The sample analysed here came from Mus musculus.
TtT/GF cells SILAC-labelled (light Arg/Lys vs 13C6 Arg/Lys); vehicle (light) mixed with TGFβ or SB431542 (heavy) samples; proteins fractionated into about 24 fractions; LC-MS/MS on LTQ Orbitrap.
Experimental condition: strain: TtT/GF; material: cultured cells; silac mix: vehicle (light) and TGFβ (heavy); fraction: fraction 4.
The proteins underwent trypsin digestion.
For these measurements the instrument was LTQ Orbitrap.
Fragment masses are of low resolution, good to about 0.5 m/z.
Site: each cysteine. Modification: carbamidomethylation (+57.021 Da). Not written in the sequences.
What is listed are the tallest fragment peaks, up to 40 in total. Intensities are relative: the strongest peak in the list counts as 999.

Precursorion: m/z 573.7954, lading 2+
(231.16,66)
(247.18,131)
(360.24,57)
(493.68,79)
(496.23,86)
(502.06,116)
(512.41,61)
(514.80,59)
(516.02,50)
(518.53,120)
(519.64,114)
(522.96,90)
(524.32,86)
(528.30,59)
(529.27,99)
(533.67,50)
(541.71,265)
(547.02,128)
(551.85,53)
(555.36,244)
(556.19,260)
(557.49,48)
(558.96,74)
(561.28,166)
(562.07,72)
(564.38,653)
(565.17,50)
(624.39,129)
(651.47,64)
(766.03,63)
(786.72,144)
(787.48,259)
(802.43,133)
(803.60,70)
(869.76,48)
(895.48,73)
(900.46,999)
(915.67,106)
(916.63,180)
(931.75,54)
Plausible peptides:
1. VM[Oxidation]IYQDEVK[Label:13C(6)], confident
Mods: oxidation on M2 and a heavy SILAC label on K9 | Elemental formula: C44[13C]6H81N11O17S | Mass error: +2.5 ppm | Share of listed intensity explained: 45% | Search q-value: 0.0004 | Source protein: Caveolae-associated protein 1 (Cavin1, O54724) | Location: 155-163 | Species: Mus musculus
Peak identities:
m/z 247.18: b2
m/z 360.24: b3
m/z 496.23: y4
m/z 524.32: y8++
m/z 564.38: precursor-H2O++
m/z 624.39: y5
m/z 651.47: b5
m/z 787.48: y6
m/z 895.48: b7
m/z 900.46: y7